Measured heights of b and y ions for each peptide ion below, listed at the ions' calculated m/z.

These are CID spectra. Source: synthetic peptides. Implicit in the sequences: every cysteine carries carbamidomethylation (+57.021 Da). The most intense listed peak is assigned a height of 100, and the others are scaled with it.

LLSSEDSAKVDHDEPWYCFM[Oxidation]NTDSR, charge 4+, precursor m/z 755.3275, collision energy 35
- 227.175/4% b2
- 262.151/16% y2
- 296.638/1% y5++
- 314.207/1% b3
- 370.156/3% y6++
- 377.178/9% y3
- 428.214/1% b12+++
- 443.690/16% y7++
- 478.226/12% y4
- 509.570/2% b14+++
- 515.774/6% b10++
- 523.705/19% y8++
- 530.282/3% b5
- 541.921/1% b15+++
- 592.269/44% y5
- 603.948/8% b16+++
- 605.237/20% y9++
- 625.247/6% y14+++
- 641.817/4% b12++
- 645.309/4% b6
- 658.302/34% b17+++
- 663.589/3% y15+++
- 696.612/10% y16+++
- 698.276/8% y10++
- 699.331/25% b13++
- 711.646/39% b18+++
- 732.341/10% b7
- 739.304/70% y6
- 746.803/33% y11++
- 760.669/2% b19+++
- 762.990/1% y18+++
- 763.852/8% b14++
- 792.000/11% y19+++
- 803.378/9% b8
- 809.680/40% b20+++
- 811.324/12% y12++
- 812.378/6% b15++
- 830.343/3% y20+++
- 847.695/12% b21+++
- 868.838/11% y13++
- 873.357/3% y21+++
- 881.377/35% b22+++
- 886.372/43% y7
- 902.367/8% y22+++
- 905.418/87% b16++
- 919.720/29% b23+++
- 931.473/100% b9
- 937.367/2% y14++
- 948.730/8% b24+++
- 969.073/12% y24+++
- 986.950/95% b17++
- 994.881/3% y15++
- 1030.542/4% b10
- 1044.415/2% y16++
- 1046.403/22% y8
- 1066.965/56% b18++
- 1140.499/8% b19++
- 1145.568/2% b11
- 1209.466/3% y9
- 1214.017/4% b20++
- 1271.038/1% b21++

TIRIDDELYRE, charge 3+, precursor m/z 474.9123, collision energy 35
- 148.060/9% y1
- 215.139/8% b2
- 234.116/5% y3++
- 242.666/1% b4++
- 290.658/28% y4++
- 300.179/4% b5++
- 304.162/17% y2
- 355.179/3% y5++
- 357.693/17% b6++
- 371.240/8% b3
- 412.693/1% y6++
- 422.214/62% b7++
- 467.225/100% y3
- 484.324/5% b4
- 526.748/3% y8++
- 560.288/7% b9++
- 580.309/59% y4
- 599.351/13% b5
- 604.799/62% y9++
- 638.338/68% b10++
- 661.341/5% y10++
- 709.352/6% y5
- 714.378/13% b6
- 824.378/3% y6
- 843.421/54% b7
- 956.505/4% b8

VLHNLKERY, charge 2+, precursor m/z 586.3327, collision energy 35
- 338.182/6% y2
- 350.219/9% b3
- 411.727/4% y6++
- 464.262/4% b4
- 467.225/8% y3
- 480.257/100% y7++
- 495.796/23% b8++
- 536.799/12% y8++
- 577.346/13% b5
- 595.320/11% y4
- 705.441/2% b6
- 708.404/14% y5
- 822.447/32% y6
- 834.483/3% b7
- 959.506/10% y7

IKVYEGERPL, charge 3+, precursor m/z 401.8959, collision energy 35
- 132.102/8% y1
- 171.131/3% b3++
- 229.155/13% y2
- 242.186/11% b2
- 252.663/5% b4++
- 286.164/30% y5++
- 317.184/52% b5++
- 341.255/8% b3
- 345.695/21% b6++
- 350.685/7% y6++
- 385.256/43% y3
- 432.217/8% y7++
- 481.751/38% y8++
- 488.267/15% b8++
- 504.318/11% b4
- 514.298/21% y4
- 536.793/36% b9++
- 545.798/98% y9++
- 571.320/100% y5
- 633.361/16% b5
- 690.382/3% b6
- 700.362/7% y6

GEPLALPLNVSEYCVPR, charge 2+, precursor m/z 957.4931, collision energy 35
- 371.240/2% y3
- 397.208/1% b4
- 468.245/8% b5
- 531.271/2% y4
- 581.329/37% b6
- 667.332/5% y11++
- 678.382/1% b7
- 694.334/5% y5
- 723.874/10% y12++
- 759.393/2% y13++
- 791.466/2% b8
- 823.377/8% y6
- 864.461/44% y15++
- 905.509/3% b9
- 910.409/11% y7
- 928.982/1% y16++
- 1004.578/5% b10
- 1009.477/4% y8
- 1091.609/4% b11
- 1123.520/6% y9
- 1220.652/4% b12
- 1236.604/2% y10
- 1333.657/100% y11
- 1383.715/2% b13
- 1446.741/14% y12
- 1517.778/4% y13
- 1642.815/6% b15

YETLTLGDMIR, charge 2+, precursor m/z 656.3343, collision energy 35
- 288.203/3% y2
- 293.113/20% b2
- 394.161/12% b3
- 419.243/7% y3
- 507.245/7% b4
- 510.281/5% y9++
- 534.270/14% y4
- 574.803/2% y10++
- 591.292/100% y5
- 608.293/9% b5
- 704.376/51% y6
- 721.377/20% b6
- 778.398/4% b7
- 805.424/66% y7
- 893.425/4% b8
- 918.508/18% y8
- 1019.555/54% y9
- 1024.466/2% b9
- 1137.550/4% b10

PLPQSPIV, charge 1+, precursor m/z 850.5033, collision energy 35
- 328.223/3% y3
- 415.255/9% y4
- 436.255/5% b4
- 523.287/24% b5
- 543.314/2% y5
- 620.340/12% b6
- 640.366/100% y6
- 733.424/39% b7
- 753.451/4% y7